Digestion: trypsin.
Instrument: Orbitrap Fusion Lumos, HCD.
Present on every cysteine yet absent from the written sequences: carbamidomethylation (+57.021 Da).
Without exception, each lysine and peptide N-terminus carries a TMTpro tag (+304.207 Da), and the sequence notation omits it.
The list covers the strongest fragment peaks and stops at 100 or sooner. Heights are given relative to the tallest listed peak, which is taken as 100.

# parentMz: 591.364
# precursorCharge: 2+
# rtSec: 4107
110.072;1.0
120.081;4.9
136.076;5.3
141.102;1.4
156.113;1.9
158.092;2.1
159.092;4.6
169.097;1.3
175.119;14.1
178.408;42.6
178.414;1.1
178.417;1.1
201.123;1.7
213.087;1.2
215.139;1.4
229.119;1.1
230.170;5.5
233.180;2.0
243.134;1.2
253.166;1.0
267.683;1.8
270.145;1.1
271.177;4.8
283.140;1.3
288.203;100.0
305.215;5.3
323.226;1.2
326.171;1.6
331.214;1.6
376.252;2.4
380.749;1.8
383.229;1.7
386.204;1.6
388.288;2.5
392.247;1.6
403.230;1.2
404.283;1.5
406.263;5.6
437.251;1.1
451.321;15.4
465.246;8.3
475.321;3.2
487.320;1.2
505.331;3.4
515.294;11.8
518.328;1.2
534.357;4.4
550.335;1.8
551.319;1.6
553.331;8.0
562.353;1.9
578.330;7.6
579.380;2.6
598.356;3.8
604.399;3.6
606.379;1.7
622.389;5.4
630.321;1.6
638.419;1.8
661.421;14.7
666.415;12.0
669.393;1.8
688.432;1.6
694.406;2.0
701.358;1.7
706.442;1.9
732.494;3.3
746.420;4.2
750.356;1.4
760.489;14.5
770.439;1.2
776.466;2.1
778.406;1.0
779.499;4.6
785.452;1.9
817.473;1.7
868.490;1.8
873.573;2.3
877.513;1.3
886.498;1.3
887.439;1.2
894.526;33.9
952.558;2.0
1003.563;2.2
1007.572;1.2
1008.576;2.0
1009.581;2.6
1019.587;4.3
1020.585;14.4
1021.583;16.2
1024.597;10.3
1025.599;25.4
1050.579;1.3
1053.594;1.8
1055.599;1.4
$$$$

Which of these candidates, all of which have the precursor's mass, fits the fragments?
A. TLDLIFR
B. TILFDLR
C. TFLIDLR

C (TFLIDLR). Tally of matched b and y ions: 3 for A, 7 for B and 9 for C.

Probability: 0.98
Fragment matches: immonium F (120.081); y1-NH3 (158.092); y1 (175.119); y2-NH3 (271.177); y2 (288.203); whole tag (305.215); y3-NH3 (386.204); y3 (403.230); b1 (406.263); b2 (553.331); a3 (638.419); b3 (666.415); y6 (776.466); b4 (779.499); b5 (894.526)